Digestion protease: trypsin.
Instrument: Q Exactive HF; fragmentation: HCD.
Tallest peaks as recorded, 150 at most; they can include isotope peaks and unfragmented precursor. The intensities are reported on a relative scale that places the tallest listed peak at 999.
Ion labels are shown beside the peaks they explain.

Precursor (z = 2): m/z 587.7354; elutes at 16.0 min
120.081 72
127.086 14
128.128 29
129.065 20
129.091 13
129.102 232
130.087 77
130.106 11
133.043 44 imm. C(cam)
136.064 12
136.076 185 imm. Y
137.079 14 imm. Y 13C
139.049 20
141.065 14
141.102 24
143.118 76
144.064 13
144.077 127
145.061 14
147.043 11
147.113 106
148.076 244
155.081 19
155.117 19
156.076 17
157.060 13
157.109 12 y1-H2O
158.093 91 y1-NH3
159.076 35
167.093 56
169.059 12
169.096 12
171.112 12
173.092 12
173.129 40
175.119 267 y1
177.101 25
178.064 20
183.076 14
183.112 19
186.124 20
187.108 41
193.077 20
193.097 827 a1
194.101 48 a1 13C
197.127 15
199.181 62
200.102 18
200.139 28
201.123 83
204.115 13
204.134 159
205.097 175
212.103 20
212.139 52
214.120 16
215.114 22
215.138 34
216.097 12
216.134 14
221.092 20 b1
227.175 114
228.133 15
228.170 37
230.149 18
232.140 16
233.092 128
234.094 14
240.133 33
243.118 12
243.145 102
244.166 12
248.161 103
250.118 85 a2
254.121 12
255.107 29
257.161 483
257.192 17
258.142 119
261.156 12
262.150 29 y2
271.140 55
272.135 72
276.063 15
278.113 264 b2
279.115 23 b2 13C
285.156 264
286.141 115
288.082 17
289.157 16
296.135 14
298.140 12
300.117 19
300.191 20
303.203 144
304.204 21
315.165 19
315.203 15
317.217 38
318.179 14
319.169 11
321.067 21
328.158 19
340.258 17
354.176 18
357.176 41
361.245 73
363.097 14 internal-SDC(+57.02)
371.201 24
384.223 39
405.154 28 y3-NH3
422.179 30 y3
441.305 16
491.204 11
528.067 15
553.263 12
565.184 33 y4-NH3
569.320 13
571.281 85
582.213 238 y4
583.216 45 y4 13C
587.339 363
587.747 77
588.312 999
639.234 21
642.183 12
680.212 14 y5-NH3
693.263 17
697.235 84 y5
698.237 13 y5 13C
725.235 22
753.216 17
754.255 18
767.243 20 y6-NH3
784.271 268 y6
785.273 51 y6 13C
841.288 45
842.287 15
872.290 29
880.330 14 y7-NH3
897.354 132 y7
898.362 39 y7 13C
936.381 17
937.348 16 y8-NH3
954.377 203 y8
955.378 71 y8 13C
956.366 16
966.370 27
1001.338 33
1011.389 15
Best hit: (+57.02)-YGLSDC(+57.02)C(+57.02)SR
Posterior probability: 0.75
Also possible: other (confidence 0.25)
Precursor neutral mass: 1173.456 Da